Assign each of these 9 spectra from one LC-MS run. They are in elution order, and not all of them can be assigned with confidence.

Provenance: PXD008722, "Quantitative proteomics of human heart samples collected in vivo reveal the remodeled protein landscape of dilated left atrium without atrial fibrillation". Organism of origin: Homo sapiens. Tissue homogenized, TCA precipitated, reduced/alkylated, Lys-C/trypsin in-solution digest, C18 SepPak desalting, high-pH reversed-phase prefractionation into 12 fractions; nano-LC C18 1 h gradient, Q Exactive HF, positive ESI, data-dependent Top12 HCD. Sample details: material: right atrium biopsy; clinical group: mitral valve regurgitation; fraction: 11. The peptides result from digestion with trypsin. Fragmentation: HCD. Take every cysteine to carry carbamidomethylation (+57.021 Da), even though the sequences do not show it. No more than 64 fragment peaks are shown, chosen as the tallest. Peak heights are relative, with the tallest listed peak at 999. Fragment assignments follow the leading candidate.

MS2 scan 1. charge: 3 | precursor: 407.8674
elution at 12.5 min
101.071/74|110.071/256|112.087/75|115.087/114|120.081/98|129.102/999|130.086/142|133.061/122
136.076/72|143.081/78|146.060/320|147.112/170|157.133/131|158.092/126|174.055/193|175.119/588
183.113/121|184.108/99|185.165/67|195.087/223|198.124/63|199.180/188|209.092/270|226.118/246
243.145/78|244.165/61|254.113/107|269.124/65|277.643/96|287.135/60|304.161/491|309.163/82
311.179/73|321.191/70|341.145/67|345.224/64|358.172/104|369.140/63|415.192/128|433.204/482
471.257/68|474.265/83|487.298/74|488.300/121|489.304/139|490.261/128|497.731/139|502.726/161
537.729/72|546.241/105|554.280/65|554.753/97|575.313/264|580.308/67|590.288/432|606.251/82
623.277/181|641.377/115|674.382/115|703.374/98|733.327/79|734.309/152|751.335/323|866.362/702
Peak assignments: imm(Q) = 101.071 | imm(R-NH3) = 112.087 | y1-NH3 = 158.092 | y1 = 175.119 | y2-NH3 = 287.135 | y2 = 304.161 | internal-NKD = 358.172 | y3-H2O = 415.192 | y3 = 433.204 | b4 = 471.257 | y7 2+ = 497.731 | y8-NH3 2+ = 546.241 | y8 2+ = 554.753 | y4-NH3 = 606.251 | y4 = 623.277 | y5-H2O = 733.327 | y5-NH3 = 734.309 | y5 = 751.335 | y6 = 866.362
Potential peptides:
  LNKDQW[Trp->Kynurenin]EER 0.90
Elemental formula: C51H80N16O19
Matched intensity: 38%
Protein match: Moesin (MSN, P26038)
Position in protein: 163-171

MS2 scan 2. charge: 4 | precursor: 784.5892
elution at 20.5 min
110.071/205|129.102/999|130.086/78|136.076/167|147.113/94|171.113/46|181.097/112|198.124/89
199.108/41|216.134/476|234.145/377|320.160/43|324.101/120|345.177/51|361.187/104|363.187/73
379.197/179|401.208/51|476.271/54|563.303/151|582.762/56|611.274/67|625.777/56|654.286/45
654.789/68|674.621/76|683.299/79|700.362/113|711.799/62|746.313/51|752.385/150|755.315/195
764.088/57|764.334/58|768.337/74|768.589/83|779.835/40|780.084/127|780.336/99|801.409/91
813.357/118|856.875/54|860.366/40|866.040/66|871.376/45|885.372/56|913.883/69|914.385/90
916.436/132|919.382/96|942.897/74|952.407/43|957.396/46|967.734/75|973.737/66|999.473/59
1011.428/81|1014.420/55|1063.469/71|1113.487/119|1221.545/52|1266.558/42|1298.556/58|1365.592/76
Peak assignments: imm(H) = 110.071 | y1-H2O = 129.102 | y1-NH3 = 130.086 | imm(Y) = 136.076 | y1 = 147.113 | b3-H2O 2+ = 181.097 | b2-H2O = 198.124 | b2-NH3 = 199.108 | b2 = 216.134 | y2 = 234.145 | internal-YC = 324.101 | y3-H2O = 345.177 | b3-H2O = 361.187 | y3 = 363.187 | b3 = 379.197 | y7 2+ = 401.208 | y4 = 476.271 | y5 = 563.303 | y10 2+ = 582.762 | y11 2+ = 611.274 | b11 2+ = 625.777 | b12 2+ = 654.286 | y12 2+ = 654.789 | y19 3+ = 674.621 | y13 2+ = 683.299 | y6 = 700.362 | b13 2+ = 711.799 | b14-H2O 2+ = 746.313 | b14 2+ = 755.315 | parent-CH4SO 4+ = 768.337 | parent-CH4SO 4+ isotope = 768.589 | parent-H2O 4+ = 779.835 | parent-NH3 4+ = 780.084 | parent-NH3 4+ isotope = 780.336 | y7 = 801.409 | y15 2+ = 813.357 | y16 2+ = 856.875 | y25 3+ = 866.040 | b16 2+ = 885.372 | b17 2+ = 913.883 | y17 2+ = 914.385 | y8 = 916.436 | y26 3+ = 919.382 | y18 2+ = 942.897 | b8 = 957.396 | b27 3+ = 967.734 | y27 3+ = 973.737 | y9-CH4SO = 999.473 | y19 2+ = 1011.428 | b9 = 1014.420 | y9 = 1063.469 | b10 = 1113.487 | y11 = 1221.545 | y25-CH4SO 2+ = 1266.558 | y25 2+ = 1298.556 | y13 = 1365.592
Potential peptides:
  SKYCTETSGVHGDSPYGSGTM[Oxidation]DTHSLESK with an M+1 precursor 0.99
Elemental formula: C128H196N36O52S2
Matched intensity: 93%
Protein match: Supervillin (SVIL, O95425)
Position in protein: 73-101

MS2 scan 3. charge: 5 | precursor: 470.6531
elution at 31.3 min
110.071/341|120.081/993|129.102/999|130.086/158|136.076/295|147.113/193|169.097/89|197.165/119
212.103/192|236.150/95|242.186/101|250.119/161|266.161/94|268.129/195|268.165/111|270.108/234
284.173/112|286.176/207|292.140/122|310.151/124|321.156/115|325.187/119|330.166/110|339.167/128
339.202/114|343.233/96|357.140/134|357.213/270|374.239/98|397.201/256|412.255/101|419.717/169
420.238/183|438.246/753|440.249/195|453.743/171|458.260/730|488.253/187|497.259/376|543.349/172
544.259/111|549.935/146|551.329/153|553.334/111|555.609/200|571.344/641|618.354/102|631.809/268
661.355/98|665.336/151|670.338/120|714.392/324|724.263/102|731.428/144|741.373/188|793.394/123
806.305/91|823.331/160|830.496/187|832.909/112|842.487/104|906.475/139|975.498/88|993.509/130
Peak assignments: imm(H) = 110.071 | y1-H2O = 129.102 | y1-NH3 = 130.086 | imm(Y) = 136.076 | y1 = 147.113 | b2 = 242.186 | y2-H2O = 266.161 | internal-LPG = 268.165 | y2 = 284.173 | b5 2+ = 286.176 | internal-PGH = 292.140 | internal-LTD = 330.166 | b3 = 343.233 | y4-H2O = 420.238 | y4 = 438.246 | b4-H2O = 440.249 | b4 = 458.260 | a5 = 543.349 | y5 = 551.329 | b5-H2O = 553.334 | y14 3+ = 555.609 | b5 = 571.344 | y11 2+ = 661.355 | y6 = 714.392 | y14 2+ = 832.909 | y7 = 842.487
Potential peptides:
  KLTDIINNDHENVKYLPGHK with an M+1 precursor 0.99
Elemental formula: C104H166N30O32
Matched intensity: 50%
Protein match: Glycerol-3-phosphate dehydrogenase 1-like protein (GPD1L, Q8N335)
Position in protein: 51-70

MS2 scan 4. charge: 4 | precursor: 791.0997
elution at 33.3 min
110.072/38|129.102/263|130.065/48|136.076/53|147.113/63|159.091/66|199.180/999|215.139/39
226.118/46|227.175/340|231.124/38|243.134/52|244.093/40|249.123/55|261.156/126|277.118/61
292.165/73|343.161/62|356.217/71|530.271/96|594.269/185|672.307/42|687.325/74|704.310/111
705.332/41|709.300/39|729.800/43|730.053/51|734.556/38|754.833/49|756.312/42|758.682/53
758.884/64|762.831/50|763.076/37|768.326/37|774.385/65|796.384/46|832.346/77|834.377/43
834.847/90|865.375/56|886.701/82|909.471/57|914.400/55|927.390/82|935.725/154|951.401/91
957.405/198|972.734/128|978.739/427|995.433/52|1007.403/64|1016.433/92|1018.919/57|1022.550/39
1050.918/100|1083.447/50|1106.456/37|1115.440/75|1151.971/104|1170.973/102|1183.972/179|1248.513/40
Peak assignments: imm(H) = 110.072 | y1-H2O = 129.102 | imm(Y) = 136.076 | y1 = 147.113 | imm(W) = 159.091 | a2 = 199.180 | internal-IE-CO = 215.139 | b2 = 227.175 | internal-IE = 243.134 | internal-EF-CO = 249.123 | y2 = 261.156 | internal-EF = 277.118 | internal-YK = 292.165 | b3 = 356.217 | y4-CH4SO = 530.271 | y4 = 594.269 | y11-CH4SO 2+ = 672.307 | y11 2+ = 704.310 | y5 = 709.300 | y12 2+ = 754.833 | y20 3+ = 832.346 | y13 2+ = 834.847 | y21 3+ = 886.701 | y15 2+ = 927.390 | y22 3+ = 935.725 | y23 3+ = 978.739 | y16 2+ = 1007.403 | y24 3+ = 1016.433 | y17-CH4SO 2+ = 1018.919 | y17 2+ = 1050.918 | y18-CH4SO 2+ = 1083.447 | y18 2+ = 1115.440 | y19-CH4SO 2+ = 1151.971 | y19 2+ = 1183.972
Potential peptides:
  LIEFYKHESCGQCTPCREGVDWM[Oxidation]NK with an M+1 precursor 0.70
  LIEFYKHESCGQCTPCREGVDW[Oxidation]MNK with an M+1 precursor 0.30
Protein match: NADH dehydrogenase [ubiquinone] flavoprotein 1, mitochondrial (NDUFV1, P49821)
Position in protein: 370-394

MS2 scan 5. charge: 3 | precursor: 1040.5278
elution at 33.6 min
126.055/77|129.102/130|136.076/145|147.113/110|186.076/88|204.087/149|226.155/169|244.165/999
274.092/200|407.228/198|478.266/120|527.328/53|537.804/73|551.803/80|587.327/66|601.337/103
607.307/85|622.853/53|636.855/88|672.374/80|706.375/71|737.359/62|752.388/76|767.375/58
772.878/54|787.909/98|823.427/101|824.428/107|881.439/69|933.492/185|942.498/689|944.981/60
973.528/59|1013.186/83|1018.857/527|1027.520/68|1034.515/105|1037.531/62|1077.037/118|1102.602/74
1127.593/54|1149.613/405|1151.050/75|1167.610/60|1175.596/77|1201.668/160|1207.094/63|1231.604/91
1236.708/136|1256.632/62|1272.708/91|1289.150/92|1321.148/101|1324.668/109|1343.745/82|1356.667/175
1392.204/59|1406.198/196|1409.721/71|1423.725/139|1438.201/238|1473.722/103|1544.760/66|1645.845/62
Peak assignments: y1-H2O = 129.102 | imm(Y) = 136.076 | y1 = 147.113 | y2-H2O = 226.155 | y2 = 244.165 | y3 = 407.228 | y4 = 478.266 | b4 = 527.328 | b10 2+ = 551.803 | b11 2+ = 601.337 | y5 = 607.307 | b12 2+ = 636.855 | b13 2+ = 672.374 | y6 = 706.375 | y14 2+ = 737.359 | b14 2+ = 752.388 | y15 2+ = 772.878 | b15 2+ = 787.909 | b16 2+ = 823.427 | y9-CH4SO = 973.528 | parent-CH4SO 3+ = 1018.857 | parent-NH3 3+ = 1034.515 | y9 = 1037.531 | b22 2+ = 1077.037 | b10 = 1102.602 | y11-CH4SO = 1167.610 | b11 = 1201.668 | b24 2+ = 1207.094 | y11 = 1231.604 | b25 2+ = 1256.632 | b12 = 1272.708 | b26 2+ = 1321.148 | b13 = 1343.745 | b27 2+ = 1356.667 | y14-CH4SO = 1409.721 | b28 2+ = 1438.201 | y14 = 1473.722 | y15 = 1544.760 | b16 = 1645.845
Potential peptides:
  LRKEGGQYGLVAACAAGGQGHAM[Oxidation]IVEAYPK with an M+1 precursor 0.99
Elemental formula: C135H216N40O41S2
Matched intensity: 61%
Protein match: Trifunctional enzyme subunit beta, mitochondrial (HADHB, P55084)
Position in protein: 445-474

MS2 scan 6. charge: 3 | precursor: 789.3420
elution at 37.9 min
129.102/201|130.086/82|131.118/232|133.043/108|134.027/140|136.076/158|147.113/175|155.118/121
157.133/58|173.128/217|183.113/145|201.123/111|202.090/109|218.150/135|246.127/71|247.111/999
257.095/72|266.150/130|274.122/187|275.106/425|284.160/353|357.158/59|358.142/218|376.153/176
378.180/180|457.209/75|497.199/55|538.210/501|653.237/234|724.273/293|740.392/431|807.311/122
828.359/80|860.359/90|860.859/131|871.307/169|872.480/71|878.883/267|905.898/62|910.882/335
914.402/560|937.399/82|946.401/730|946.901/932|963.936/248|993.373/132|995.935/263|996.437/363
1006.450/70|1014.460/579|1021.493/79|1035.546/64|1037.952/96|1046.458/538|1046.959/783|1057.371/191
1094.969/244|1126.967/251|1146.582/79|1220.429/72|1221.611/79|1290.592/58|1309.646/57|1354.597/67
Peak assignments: none made
Potential peptides: no peptide assigned

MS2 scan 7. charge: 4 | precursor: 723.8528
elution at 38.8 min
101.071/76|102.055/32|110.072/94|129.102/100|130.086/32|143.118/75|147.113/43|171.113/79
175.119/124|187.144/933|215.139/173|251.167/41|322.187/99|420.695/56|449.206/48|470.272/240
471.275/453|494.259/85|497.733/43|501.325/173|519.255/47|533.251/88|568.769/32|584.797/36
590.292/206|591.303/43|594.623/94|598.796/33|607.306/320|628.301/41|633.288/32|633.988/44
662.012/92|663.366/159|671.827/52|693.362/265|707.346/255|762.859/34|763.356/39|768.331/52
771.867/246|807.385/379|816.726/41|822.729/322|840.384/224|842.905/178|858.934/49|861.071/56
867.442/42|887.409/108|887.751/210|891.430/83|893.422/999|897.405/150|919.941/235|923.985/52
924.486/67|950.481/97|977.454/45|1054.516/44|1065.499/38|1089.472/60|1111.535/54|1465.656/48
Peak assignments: imm(E) = 102.055 | imm(H) = 110.072 | internal-GL-CO = 143.118 | internal-GL = 171.113 | y1 = 175.119 | a2 = 187.144 | b2 = 215.139 | y4 2+ = 251.167 | y8 2+ = 494.259 | y4 = 501.325 | y16 3+ = 594.623 | y10-NH3 2+ = 598.796 | y10 2+ = 607.306 | y11 2+ = 671.827 | y12 2+ = 707.346 | y13-H2O 2+ = 762.859 | y13-NH3 2+ = 763.356 | y13 2+ = 771.867 | y14 2+ = 807.385 | y23 3+ = 822.729 | y15 2+ = 842.905 | y24 3+ = 861.071 | y16 2+ = 891.430 | y25 3+ = 893.422 | y17 2+ = 919.941 | y18 2+ = 977.454 | b10 = 1054.516 | b21 2+ = 1065.499 | b11 = 1111.535
Potential peptides:
  TLPN[Deamidated]GRDALDGPAAEAEPEHSFDGLRR 0.90
Elemental formula: C122H190N38O44
Matched intensity: 60%
Protein match: Plectin (PLEC, Q15149)
Position in protein: 2762-2788

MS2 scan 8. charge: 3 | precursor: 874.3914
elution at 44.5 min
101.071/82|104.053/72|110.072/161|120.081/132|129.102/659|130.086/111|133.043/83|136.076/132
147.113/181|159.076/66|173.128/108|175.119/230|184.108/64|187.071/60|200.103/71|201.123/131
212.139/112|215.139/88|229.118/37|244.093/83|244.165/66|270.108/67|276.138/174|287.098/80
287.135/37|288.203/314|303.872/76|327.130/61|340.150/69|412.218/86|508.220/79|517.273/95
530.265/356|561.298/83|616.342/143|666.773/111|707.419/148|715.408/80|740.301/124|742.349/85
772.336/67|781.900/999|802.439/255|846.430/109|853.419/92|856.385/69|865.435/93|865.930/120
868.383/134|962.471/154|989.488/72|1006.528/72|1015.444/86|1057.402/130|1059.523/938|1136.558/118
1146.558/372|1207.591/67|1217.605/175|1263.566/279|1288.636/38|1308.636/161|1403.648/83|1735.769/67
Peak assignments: imm(M) = 104.053 | imm(C(cam)) = 133.043 | internal-AS = 159.076 | y1 = 175.119 | internal-AD = 187.071 | internal-DL-CO = 201.123 | b2-CH4SO = 212.139 | internal-DL = 229.118 | internal-AGD = 244.093 | b2 = 276.138 | y2 = 288.203 | b10 2+ = 508.220 | y4 = 517.273 | y9 2+ = 530.265 | y5 = 616.342 | b13 2+ = 666.773 | y6 = 715.408 | y7 = 802.439 | parent-NH3 3+ = 868.383 | y8 = 962.471 | y9 = 1059.523 | y10 = 1146.558 | y11 = 1217.605 | y12 = 1288.636 | y13 = 1403.648
Potential peptides:
  M[Oxidation]KPPAACAGDMADAASPCSVVNDLR with an M+1 precursor 0.98
Elemental formula: C105H174N32O38S4
Matched intensity: 45%
Protein match: Thimet oligopeptidase (THOP1, P52888)
Position in protein: 1-25

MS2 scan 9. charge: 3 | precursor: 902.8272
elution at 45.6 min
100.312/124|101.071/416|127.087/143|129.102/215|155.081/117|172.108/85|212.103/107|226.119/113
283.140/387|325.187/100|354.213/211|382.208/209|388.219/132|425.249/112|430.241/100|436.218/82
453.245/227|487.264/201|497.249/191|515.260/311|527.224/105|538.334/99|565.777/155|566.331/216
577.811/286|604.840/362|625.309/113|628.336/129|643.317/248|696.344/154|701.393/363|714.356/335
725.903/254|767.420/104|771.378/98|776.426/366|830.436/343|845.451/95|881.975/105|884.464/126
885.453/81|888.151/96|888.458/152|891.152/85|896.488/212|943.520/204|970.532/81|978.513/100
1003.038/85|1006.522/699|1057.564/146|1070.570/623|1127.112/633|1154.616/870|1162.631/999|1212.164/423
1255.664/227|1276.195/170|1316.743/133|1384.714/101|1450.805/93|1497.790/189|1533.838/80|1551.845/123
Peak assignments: imm(Q) = 101.071 | a2 = 127.087 | b2 = 155.081 | internal-PN = 212.103 | internal-PQ = 226.119 | b3 = 283.140 | internal-PQV = 325.187 | a4 = 354.213 | b4 = 382.208 | a5 = 425.249 | y4 = 430.241 | b5-NH3 = 436.218 | b5 = 453.245 | a6 = 538.334 | b6 = 566.331 | y11 2+ = 577.811 | b12 2+ = 604.840 | y12 2+ = 628.336 | y7 = 701.393 | b14 2+ = 725.903 | b15-H2O 2+ = 767.420 | b15 2+ = 776.426 | y8 = 830.436 | b17 2+ = 881.975 | parent-H2O 3+ = 896.488 | y9 = 943.520 | b19 2+ = 1003.038 | y19 2+ = 1006.522 | y10 = 1057.564 | y20 2+ = 1070.570 | y21 2+ = 1127.112 | y11 = 1154.616 | y22 2+ = 1162.631 | y23 2+ = 1212.164 | y12 = 1255.664 | y24 2+ = 1276.195 | y13 = 1384.714 | b14 = 1450.805 | y14 = 1497.790 | b15-H2O = 1533.838 | b15 = 1551.845
Potential peptides:
  GPQVALKGSRVDIETPNLEGTLTGPR with an M+1 precursor 0.99
Elemental formula: C116H197N35O39
Matched intensity: 76%
Protein match: Neuroblast differentiation-associated protein AHNAK (AHNAK, Q09666)
Position in protein: 531-556